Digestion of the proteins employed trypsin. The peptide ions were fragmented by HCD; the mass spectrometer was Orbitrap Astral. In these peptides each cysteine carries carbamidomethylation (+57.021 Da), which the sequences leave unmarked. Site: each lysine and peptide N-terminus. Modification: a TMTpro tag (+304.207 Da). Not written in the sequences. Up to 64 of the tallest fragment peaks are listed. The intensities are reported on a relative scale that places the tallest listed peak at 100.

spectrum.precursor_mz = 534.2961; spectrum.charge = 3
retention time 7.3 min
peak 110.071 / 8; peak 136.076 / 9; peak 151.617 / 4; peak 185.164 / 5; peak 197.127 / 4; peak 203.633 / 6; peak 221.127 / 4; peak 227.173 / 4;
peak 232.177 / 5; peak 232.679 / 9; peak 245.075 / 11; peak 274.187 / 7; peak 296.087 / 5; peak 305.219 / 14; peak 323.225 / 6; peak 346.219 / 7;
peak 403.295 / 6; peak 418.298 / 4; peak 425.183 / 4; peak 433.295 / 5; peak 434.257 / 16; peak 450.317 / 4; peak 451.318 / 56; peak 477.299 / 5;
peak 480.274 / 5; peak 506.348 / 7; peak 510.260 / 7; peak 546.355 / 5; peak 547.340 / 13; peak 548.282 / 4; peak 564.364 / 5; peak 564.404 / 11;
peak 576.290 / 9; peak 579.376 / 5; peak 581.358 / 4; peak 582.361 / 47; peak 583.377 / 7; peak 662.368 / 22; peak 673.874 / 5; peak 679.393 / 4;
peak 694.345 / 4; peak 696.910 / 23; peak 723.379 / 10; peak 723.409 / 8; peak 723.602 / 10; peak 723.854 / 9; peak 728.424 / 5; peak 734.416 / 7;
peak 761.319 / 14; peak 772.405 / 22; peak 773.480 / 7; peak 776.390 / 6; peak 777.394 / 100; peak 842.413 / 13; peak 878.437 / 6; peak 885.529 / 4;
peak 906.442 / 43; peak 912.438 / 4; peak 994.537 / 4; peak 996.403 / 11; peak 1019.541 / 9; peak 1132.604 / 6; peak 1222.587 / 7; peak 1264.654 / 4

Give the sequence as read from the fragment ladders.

Precursor m/z = 534.2961, charge = 3+, neutral mass = 1599.866 Da.

The b series is read from the N-terminus and starts from a proton (1.007):
b1 434.257: +433.250 = E with the terminal +304.21
b2 547.340: +113.083 = L/I
b3 662.368: +115.028 = D
b4 777.394: +115.026 = D
b5 906.442: +129.048 = E
(MH+ - H2O) less the final b ion: 676.42 = a gap, left open

These steps get as far as ELDDE<676.42>, leaving the gaps open. Mass does not tell L from I, so L stands for either.

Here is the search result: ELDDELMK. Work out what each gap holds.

676.42 Da is LMK[TMTpro], whose residues add up to 676.427.
Calculated mass 1599.868 Da; observed 1599.866 Da.

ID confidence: 0.99
Peak assignments: 245.075 = internal-DE | 434.257 = b(1) | 451.318 = y(1) | 547.340 = b(2) | 582.361 = y(2) | 662.368 = b(3) | 777.394 = b(4) | 878.437 = a(5) | 906.442 = b(5)